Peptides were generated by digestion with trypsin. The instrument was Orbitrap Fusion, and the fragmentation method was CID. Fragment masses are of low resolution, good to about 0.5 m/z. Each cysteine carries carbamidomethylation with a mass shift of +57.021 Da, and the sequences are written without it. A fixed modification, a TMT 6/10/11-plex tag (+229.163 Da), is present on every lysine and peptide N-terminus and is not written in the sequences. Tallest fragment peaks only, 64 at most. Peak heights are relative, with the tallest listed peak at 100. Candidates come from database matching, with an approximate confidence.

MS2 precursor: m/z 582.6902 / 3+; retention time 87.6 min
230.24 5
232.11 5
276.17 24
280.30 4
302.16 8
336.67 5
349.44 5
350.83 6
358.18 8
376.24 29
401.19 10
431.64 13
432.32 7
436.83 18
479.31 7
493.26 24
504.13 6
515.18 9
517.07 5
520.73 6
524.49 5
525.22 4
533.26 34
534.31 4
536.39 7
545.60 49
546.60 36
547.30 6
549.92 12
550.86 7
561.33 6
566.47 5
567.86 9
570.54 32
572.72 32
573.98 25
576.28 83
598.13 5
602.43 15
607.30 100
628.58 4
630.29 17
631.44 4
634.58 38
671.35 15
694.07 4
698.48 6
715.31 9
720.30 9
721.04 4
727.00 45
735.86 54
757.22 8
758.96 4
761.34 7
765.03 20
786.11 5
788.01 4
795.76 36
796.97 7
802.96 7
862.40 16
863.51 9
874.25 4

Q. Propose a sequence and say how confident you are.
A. {"KLTAILDQETR": "99%"}

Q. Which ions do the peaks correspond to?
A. 276.17 y2, 401.19 b3^2, 436.83 b4^2, 493.26 b5^2, 533.26 y4, 534.31 y4+i, 549.92 b6^2, 607.30 b7^2, 630.29 y5-18, 631.44 y5-18+i, 671.35 b8^2, 727.00 b9-18^2, 735.86 b9^2, 761.34 y6